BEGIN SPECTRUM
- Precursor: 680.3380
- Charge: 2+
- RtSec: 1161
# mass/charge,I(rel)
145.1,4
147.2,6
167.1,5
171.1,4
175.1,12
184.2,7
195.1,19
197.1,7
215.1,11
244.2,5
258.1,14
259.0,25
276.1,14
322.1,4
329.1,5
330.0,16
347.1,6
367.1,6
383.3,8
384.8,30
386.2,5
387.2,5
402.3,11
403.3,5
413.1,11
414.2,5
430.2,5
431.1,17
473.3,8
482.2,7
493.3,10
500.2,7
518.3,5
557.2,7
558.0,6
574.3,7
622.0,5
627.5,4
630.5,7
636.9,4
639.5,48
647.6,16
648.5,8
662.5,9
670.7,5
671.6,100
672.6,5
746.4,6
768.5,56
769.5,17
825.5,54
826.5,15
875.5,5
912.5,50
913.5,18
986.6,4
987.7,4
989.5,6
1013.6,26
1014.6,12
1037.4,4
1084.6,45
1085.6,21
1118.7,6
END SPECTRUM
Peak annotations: 175.1 y1, 258.1 b2-H2O, 259.0 b2-NH3, 276.1 b2, 329.1 b3-H2O, 330.0 b3-NH3, 347.1 b3, 384.8 y8++, 402.3 y4, 413.1 y9++, 430.2 b4-H2O, 431.1 b4-NH3, 473.3 y5, 518.3 b5-NH3, 671.6 precursor-H2O++, 768.5 y8, 769.5 y8 isotope, 825.5 y9, 826.5 y9 isotope, 912.5 y10, 913.5 y10 isotope, 1013.6 y11, 1014.6 y11 isotope, 1084.6 y12, 1085.6 y12 isotope
ID: QM(ox)ATSGPPTAGGLR
Estimated confidence: 99%
Calculated mass: 1358.6612 Da
Error: +0.1 ppm
Bond coverage: 8 of 13
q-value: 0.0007
Source protein: Small VCP/p97-interacting protein (Svip, Q3UZP4)
Measured neutral mass: 1358.661 Da
Order not fixed by the main ion series: Q1-M2, P7-T9, G11-L13

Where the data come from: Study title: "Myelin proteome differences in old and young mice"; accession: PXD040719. Organism of origin: Mus musculus. Sample details: strain: C57BL/6J; material: sciatic nerve myelin fraction (pooled nerves); extract: myelin isolated by sucrose gradient ultracentrifugation. The digest was prepared with trypsin. MS instrument: Orbitrap Fusion Lumos | fragmentation: HCD. Fragment m/z values are accurate only to about 0.5.